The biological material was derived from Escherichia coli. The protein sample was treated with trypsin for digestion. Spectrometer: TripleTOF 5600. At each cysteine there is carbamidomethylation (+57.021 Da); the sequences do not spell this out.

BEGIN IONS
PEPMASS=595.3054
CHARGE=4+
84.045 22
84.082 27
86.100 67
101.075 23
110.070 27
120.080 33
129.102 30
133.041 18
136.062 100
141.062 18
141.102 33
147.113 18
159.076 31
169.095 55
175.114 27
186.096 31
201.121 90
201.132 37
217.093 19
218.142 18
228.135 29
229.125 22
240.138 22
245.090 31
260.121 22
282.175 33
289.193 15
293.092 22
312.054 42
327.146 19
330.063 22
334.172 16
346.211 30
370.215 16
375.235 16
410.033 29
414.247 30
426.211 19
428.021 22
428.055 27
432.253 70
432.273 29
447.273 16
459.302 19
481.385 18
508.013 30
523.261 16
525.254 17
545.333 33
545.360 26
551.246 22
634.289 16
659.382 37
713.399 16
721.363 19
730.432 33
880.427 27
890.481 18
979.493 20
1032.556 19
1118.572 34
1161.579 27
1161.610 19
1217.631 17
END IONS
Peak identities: 375.235 -> y(3), 432.253 -> y(4), 545.333 -> y(5), 659.382 -> y(6), 730.432 -> y(7), 1118.572 -> y(10), 1217.631 -> y(11), 1161.579 -> b(11), 414.247 -> y(4)-H2O, 713.399 -> y(7)-NH3, 201.121 -> a(2), 84.045 -> immonium E-H2O, 110.070 -> immonium H, 133.041 -> immonium C(cam)
Top hit: DLPAITLDGHQVEVCANIGTVR
Est. probability: 90%
Elemental formula: C101H168N30O34S
Theoretical neutral mass: 2377.2060 Da
Matched intensity: 26%
Bond coverage: 7 of 21
Protein match: Phosphoenolpyruvate-protein phosphotransferase (ptsI, P08839)
Protein positions: 258-279
Organism: Escherichia coli
Observed mass: 2377.192 Da
Order not shown by the fragments: D1-Q11, E13-C15, T20-R22